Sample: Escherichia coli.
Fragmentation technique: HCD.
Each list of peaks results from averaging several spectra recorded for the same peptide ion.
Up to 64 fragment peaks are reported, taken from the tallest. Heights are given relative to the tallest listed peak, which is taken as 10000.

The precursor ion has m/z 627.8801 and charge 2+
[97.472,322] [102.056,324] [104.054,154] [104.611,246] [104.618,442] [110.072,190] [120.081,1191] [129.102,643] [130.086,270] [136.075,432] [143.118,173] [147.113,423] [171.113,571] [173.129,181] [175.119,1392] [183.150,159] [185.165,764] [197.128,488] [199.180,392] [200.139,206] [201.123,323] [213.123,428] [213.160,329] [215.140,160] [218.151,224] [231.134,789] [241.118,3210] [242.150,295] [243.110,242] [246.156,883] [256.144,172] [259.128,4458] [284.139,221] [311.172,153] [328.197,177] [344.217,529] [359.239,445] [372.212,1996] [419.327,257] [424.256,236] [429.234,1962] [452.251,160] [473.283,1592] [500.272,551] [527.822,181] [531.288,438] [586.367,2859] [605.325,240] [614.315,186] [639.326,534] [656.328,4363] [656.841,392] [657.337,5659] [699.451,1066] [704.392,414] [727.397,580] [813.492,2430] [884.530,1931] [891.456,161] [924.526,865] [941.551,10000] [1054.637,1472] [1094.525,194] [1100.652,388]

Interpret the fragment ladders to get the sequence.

The precursor has m/z 627.8801 and charge 2+, which gives a neutral mass of 1253.746 Da.

y ladder from the C-terminus, baseline water + proton = 19.018:
y1 175.119: +156.101 = R
y2 246.156: +71.037 = A
y3 359.239: +113.083 = L/I
y4 473.283: +114.044 = N
y5 586.367: +113.084 = L/I
y6 699.451: +113.084 = L/I
y7 813.492: +114.041 = N
y8 884.530: +71.038 = A
y9 941.551: +57.021 = G
y10 1054.637: +113.086 = L/I
Step from the last y ion to MH+: 200.12 = a gap, perhaps L/I + S, or T + V

Result: [200.12 Da]LGANLLNLAR, incomplete where a mass is shown. L is written for L/I.

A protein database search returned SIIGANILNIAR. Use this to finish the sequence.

SI accounts for the 200.12 gap (calc. 200.116).
Peptide mass: 1253.746 Da (calculated).

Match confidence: almost certain
Annotation:
y1 175.119
y2 246.156
y3 359.239
y4 473.283
y5 586.367
y6 699.451
y7 813.492
y8 884.530
y9 941.551
y10 1054.637
y10^2 527.822
b2 201.123
y9-17 924.526
b5-18 424.256
a2 173.129
int(IG-28) 143.118
int(IG) 171.113
int(IGA) 242.150
int(GAN) 243.110